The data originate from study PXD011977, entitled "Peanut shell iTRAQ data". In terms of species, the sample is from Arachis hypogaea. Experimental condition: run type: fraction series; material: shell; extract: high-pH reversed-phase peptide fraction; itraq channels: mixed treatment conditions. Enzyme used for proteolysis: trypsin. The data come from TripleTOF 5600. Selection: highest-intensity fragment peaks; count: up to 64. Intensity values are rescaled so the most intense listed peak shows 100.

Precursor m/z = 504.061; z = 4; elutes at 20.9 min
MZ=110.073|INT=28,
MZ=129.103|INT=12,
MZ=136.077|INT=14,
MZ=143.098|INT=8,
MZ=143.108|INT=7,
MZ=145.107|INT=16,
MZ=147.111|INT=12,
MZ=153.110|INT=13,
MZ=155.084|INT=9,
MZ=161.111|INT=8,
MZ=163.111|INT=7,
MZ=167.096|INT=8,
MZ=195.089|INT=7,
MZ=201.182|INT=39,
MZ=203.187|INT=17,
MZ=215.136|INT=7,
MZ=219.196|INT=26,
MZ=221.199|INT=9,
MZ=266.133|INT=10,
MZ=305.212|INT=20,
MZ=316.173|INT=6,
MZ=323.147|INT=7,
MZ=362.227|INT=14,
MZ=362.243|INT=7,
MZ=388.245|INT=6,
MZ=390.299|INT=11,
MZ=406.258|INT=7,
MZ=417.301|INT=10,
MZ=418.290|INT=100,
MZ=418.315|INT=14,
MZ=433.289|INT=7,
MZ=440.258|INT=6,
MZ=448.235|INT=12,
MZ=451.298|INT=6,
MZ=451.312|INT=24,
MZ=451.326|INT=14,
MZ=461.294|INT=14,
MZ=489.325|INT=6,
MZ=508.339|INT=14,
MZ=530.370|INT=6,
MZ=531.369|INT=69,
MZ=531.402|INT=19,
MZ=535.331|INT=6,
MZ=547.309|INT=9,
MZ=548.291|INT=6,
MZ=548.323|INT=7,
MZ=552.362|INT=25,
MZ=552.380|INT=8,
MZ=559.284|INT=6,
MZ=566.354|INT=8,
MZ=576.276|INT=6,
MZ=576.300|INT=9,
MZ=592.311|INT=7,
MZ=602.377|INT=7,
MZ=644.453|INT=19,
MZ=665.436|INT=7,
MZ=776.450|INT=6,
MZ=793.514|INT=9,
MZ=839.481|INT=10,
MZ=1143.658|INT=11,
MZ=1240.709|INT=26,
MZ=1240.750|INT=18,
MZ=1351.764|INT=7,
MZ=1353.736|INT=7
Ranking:
1) (itraq8)-IILEPGVGHQITK(itraq8) (confident, 99%)
Modifications: an iTRAQ 8-plex tag on the N-terminus and an iTRAQ 8-plex tag on K13
Bond coverage: 9 of 12
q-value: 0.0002
Observed mass: 2012.215 Da
Order taken from the database: G6-H9
Explained peaks:
418.290,b1
531.369,b2
110.073,immonium H
552.362,y2
451.312,y1
644.453,b3
1240.750,y9
1143.658,y8
390.299,a1
793.514,y4
665.436,y3
1351.764,y10-H2O
535.331,y2-NH3
388.245,y4-H2O 2+